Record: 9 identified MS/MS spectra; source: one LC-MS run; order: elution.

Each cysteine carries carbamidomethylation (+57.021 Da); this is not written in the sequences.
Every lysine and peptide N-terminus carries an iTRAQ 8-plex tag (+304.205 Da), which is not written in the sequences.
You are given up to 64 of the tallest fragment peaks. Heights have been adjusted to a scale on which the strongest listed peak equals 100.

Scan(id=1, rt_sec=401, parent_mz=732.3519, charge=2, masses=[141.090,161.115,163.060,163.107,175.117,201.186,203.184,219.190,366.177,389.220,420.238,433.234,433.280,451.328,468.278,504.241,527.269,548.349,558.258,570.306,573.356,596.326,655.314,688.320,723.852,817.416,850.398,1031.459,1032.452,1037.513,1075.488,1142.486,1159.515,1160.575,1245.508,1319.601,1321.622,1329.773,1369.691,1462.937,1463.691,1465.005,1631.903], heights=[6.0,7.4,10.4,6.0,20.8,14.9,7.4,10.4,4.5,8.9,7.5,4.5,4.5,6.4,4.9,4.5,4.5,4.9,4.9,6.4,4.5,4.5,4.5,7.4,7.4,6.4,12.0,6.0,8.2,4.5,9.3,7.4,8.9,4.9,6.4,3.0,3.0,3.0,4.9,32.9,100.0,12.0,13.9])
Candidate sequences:
#1 QYYSNDVDR (confidence 0.90)
Ions assigned: 175.117 y1; 389.220 y3; 504.241 y4; 596.326 b2; 723.852 parent-NH3(2+); 1031.459 y8; 1075.488 b6; 1463.691 parent

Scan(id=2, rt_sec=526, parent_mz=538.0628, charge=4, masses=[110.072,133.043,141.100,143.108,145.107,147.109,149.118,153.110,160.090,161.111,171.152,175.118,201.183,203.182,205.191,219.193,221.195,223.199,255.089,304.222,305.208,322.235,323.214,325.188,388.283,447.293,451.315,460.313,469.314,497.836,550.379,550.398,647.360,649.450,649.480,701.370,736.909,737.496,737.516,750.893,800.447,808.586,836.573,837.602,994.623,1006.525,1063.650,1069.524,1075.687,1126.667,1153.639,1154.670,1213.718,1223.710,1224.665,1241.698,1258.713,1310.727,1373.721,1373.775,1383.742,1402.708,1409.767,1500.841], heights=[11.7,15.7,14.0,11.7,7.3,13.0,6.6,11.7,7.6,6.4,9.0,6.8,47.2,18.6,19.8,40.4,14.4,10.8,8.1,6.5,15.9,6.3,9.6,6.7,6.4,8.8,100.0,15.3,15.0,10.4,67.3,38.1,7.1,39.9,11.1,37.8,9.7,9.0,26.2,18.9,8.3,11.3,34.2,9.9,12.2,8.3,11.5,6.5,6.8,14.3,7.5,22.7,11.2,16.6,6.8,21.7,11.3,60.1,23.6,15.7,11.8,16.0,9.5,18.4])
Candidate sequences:
#1 KVTGCSCVVVK (confidence 0.99)
Ions assigned: 133.043 imm(C(cam)); 305.208 intact tag; 451.315 y1; 460.313 b3-H2O(2+); 469.314 b3(2+); 550.379 y2; 649.450 y3; 701.370 b7(2+); 737.516 b1; 750.893 b8(2+); 800.447 b9(2+); 808.586 a2; 836.573 b2; 994.623 b4; 1154.670 b5; 1223.710 b6-H2O; 1224.665 b6-NH3; 1241.698 b6; 1383.742 b7-H2O

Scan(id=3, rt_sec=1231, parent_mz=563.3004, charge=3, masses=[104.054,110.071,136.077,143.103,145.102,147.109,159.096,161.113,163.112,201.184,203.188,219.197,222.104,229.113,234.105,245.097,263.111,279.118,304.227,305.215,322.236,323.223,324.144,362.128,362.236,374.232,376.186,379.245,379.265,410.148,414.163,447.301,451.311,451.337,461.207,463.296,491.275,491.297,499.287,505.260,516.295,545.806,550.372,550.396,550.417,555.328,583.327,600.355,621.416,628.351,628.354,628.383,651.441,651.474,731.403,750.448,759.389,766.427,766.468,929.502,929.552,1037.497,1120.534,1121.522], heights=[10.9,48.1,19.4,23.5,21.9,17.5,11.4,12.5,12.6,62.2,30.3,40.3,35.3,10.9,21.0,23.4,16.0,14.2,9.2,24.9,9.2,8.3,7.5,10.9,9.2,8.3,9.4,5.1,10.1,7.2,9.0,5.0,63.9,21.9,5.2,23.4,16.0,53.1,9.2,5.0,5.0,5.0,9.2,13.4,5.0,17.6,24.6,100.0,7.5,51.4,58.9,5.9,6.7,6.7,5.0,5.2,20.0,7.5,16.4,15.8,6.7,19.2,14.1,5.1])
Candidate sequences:
#1 WHMYDTVK (confidence 0.99)
Ions assigned: 104.054 imm(M); 110.071 imm(H); 136.077 imm(Y); 159.096 imm(W); 305.215 intact tag; 451.311 y1; 463.296 a1; 491.297 b1; 550.396 y2; 600.355 a2; 628.351 b2; 651.441 y3; 731.403 a3; 759.389 b3; 766.468 y4; 929.552 y5; 1037.497 b5; 1120.534 b6-H2O

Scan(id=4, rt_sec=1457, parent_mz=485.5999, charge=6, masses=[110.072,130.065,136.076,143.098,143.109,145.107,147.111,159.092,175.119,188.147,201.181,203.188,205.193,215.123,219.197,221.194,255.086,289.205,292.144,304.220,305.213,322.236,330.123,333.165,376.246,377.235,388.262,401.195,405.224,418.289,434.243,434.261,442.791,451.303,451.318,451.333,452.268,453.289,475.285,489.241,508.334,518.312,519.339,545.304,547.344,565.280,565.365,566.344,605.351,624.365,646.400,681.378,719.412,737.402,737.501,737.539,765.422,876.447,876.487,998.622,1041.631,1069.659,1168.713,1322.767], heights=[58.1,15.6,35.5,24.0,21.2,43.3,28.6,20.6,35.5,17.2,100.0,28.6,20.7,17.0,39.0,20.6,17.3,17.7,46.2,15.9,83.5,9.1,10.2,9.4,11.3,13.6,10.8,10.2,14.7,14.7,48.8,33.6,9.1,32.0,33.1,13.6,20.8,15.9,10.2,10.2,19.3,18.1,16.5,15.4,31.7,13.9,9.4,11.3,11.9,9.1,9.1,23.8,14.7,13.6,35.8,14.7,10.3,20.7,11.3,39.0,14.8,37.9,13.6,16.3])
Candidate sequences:
#1 KFNAVPGHILIDQGEDDK (confidence 0.90)
Ions assigned: 110.072 imm(H); 305.213 intact tag; 442.791 b2(2+); 451.318 y1; 489.241 y6-H2O(2+); 566.344 y2; 681.378 y3; 737.501 b1; 998.622 b3; 1069.659 b4; 1168.713 b5

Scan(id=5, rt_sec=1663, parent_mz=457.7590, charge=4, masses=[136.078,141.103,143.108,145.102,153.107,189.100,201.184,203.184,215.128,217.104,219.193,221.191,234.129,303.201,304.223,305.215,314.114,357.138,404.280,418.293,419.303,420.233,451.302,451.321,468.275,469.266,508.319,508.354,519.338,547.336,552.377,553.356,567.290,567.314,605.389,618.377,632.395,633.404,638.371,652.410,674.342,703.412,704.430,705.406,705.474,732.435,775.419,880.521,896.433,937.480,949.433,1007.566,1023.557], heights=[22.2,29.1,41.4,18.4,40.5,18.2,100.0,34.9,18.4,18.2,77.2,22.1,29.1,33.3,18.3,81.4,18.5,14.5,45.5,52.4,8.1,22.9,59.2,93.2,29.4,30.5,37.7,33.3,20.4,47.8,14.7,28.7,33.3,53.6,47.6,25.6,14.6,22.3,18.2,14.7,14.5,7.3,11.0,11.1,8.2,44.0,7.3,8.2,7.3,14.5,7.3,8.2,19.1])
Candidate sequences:
#1 IEANFSGLSPGK (confidence 0.95)
Ions assigned: 303.201 y3(2+); 305.215 intact tag; 418.293 b1; 451.321 y1; 519.338 a2; 547.336 b2; 605.389 y3; 618.377 b3; 1023.557 b7

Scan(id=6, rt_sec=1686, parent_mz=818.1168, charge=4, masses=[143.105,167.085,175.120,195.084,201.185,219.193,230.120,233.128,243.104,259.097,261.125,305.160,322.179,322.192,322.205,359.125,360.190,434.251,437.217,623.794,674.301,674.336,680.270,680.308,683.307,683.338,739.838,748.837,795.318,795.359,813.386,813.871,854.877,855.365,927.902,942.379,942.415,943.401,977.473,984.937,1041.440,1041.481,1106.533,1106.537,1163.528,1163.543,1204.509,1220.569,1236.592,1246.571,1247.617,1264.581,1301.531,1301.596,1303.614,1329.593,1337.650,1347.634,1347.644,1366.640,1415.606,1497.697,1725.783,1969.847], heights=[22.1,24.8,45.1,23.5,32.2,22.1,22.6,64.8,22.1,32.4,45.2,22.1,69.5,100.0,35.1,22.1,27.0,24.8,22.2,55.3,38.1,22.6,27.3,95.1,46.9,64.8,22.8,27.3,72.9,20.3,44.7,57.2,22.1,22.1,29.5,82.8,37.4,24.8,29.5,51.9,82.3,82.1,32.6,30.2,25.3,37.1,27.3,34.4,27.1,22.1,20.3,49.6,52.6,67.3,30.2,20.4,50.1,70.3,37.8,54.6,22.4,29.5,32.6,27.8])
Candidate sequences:
#1 EREEEEGTTMETQNPYVFDNEDFR (confidence 0.99)
Ions assigned: 175.120 y1; 305.160 y2-NH3; 322.192 y2; 360.190 int PYV; 434.251 b1; 437.217 y3; 623.794 b8-H2O(2+); 680.308 y5; 683.338 b9(2+); 739.838 b10-H2O(2+); 748.837 b10(2+); 795.318 y6; 813.871 parent-NH3(4+); 854.877 b12-H2O(2+); 855.365 b12-NH3(2+); 927.902 b13(2+); 942.379 y7; 977.473 b5; 984.937 b14(2+); 1041.481 y8; 1106.533 b6; 1163.543 b7; 1204.509 y9; 1236.592 a8; 1246.571 b8-H2O; 1264.581 b8; 1301.596 y10; 1347.634 b9-H2O; 1415.606 y11

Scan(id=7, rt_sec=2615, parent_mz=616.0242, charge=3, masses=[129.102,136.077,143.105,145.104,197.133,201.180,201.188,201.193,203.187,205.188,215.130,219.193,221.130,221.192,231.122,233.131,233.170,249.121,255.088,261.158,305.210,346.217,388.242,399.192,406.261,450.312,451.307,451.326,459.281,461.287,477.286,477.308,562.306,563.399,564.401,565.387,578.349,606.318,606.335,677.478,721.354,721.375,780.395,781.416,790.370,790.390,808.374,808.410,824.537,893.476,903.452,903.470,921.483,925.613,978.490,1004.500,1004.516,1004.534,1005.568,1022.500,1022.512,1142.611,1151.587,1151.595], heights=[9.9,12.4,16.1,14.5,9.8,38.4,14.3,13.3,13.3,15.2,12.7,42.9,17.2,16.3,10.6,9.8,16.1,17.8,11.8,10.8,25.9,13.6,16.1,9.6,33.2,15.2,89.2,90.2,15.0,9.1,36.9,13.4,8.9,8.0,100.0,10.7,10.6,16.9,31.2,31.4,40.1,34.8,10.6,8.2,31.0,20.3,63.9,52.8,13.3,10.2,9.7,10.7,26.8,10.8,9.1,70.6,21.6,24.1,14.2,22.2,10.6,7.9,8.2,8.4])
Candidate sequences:
#1 TAEDSLTFLLK (confidence 0.99)
Ions assigned: 406.261 b1; 451.326 y1; 459.281 b2-H2O; 564.401 y2; 578.349 a3; 606.335 b3; 677.478 y3; 721.375 b4; 790.390 b5-H2O; 808.410 b5; 903.470 b6-H2O; 921.483 b6; 925.613 y5; 1004.516 b7-H2O; 1022.512 b7; 1151.587 b8-H2O

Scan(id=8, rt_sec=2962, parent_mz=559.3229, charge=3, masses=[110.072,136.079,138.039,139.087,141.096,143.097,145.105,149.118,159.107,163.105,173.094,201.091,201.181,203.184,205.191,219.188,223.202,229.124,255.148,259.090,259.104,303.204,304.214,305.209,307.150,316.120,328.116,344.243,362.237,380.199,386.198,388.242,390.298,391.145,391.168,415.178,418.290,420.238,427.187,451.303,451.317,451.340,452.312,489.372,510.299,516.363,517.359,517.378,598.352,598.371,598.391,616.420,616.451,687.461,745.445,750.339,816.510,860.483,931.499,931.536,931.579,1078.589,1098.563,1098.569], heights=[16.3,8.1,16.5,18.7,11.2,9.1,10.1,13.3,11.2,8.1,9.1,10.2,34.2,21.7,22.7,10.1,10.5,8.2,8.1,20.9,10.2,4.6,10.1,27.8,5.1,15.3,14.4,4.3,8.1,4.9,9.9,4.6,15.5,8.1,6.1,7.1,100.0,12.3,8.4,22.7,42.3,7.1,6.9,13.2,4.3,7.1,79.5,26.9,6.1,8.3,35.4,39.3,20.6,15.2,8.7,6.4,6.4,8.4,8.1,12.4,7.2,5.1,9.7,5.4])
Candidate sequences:
#1 IVVAEDFFK (confidence 0.95)
Ions assigned: 305.209 intact tag; 390.298 a1; 415.178 int VAED; 418.290 b1; 451.317 y1; 489.372 a2; 517.359 b2; 598.391 y2; 616.420 b3; 687.461 b4; 745.445 y3; 816.510 b5; 860.483 y4; 931.536 b6; 1078.589 b7

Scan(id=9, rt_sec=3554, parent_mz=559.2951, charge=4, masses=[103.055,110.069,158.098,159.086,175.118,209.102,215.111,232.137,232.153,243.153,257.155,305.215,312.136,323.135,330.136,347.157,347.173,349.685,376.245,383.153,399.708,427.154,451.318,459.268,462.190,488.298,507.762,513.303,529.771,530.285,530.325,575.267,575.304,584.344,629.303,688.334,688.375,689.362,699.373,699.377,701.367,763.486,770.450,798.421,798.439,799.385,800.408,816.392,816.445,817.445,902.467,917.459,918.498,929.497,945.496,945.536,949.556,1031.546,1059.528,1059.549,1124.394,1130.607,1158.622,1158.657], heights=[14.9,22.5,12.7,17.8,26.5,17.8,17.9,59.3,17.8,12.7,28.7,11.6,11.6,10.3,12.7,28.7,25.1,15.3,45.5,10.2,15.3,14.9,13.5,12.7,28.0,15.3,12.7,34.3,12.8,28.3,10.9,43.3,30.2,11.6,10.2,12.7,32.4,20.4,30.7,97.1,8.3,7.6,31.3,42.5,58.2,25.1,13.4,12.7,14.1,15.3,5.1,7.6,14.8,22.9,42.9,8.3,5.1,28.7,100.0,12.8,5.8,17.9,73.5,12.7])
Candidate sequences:
#1 AHADVFNVFLQILDDGR (confidence 0.99)
Ions assigned: 110.069 imm(H); 175.118 y1; 209.102 int HA; 215.111 y2-NH3; 232.137 y2; 257.155 b2(2+); 330.136 y3-NH3; 347.173 y3; 376.245 b1; 399.708 y7-H2O(2+); 462.190 y4; 513.303 b2; 529.771 y9-H2O(2+); 530.285 b7(2+); 575.267 y5; 584.344 b3; 688.375 y6; 699.373 b4; 701.367 b10-NH3(2+); 798.421 y7-H2O; 798.439 b5; 799.385 y7-NH3; 929.497 y8; 945.496 b6; 1031.546 a7; 1059.549 b7; 1158.622 b8

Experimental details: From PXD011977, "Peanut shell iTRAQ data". The sample analysed here came from Arachis hypogaea. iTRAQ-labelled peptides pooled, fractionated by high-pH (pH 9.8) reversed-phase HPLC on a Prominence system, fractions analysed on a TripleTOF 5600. Experimental condition: run type: fraction series; material: shell; extract: high-pH reversed-phase peptide fraction; itraq channels: mixed treatment conditions. Proteins were cut into peptides with trypsin. Analysis was carried out on TripleTOF 5600.